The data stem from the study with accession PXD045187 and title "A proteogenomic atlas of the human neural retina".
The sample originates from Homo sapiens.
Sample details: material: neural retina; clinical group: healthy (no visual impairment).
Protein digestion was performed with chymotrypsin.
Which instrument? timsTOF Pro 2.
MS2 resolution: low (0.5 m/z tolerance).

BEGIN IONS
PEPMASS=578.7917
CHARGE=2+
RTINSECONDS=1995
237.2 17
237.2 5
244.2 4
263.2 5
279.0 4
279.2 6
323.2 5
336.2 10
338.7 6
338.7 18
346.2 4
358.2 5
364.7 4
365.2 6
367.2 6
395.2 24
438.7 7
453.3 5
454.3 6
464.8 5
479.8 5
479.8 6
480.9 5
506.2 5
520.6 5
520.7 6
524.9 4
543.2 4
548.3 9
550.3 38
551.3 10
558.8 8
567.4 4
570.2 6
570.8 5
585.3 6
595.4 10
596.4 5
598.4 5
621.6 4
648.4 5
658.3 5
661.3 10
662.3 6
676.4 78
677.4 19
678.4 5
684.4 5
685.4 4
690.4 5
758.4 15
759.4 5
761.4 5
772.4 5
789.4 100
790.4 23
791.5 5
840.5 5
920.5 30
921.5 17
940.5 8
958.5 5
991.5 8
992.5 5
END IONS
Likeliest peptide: HVVPDQLMAF 99%
Modified residues: none; Elemental formula: C53H81N13O14S; Calculated monoisotopic mass: 1155.5747 Da; Mass error: -5.0 ppm; Matched intensity: 55%; Cleavages seen: 6 of 9; Peptide ends: one end was not made by the enzyme
Peaks accounted for:
* 920.5 = y8
* 336.2 = b3
* 548.3 = b5
* 676.4 = b6
* 338.7 = b6(2+)
* 789.4 = b7
* 395.2 = b7(2+)
* 991.5 = b9
* 658.3 = b6-H2O
* 772.4 = b7-NH3
* 648.4 = a6
* 761.4 = a7
* 237.2 = y2 or b2
* 677.4 = b6 iso1
* 790.4 = b7 iso1
* 921.5 = y8 iso1
* 992.5 = b9 iso1